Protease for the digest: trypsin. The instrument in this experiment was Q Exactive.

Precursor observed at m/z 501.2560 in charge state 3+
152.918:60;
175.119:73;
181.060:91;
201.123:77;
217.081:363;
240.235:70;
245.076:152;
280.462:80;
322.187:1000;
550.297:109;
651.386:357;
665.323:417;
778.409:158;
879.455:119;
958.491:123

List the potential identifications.
* DELAPPTLDLDFR | high, 99%

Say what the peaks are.
- y1, 175.119
- a2, 217.081
- b2, 245.076
- y2, 322.187
- y4, 550.297
- y5, 665.323
- y6, 778.409
- y7, 879.455
- y8-H2O, 958.491

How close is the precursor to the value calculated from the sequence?
Theory gives m/z 501.2560; the error is then +0.1 ppm.

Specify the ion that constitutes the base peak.
That peak, m/z 322.187, is y2: the last 2 residues (FR), charge 1+.

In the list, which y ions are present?
y1, y2, y4, y5, y6 and y7.

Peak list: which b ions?
b2.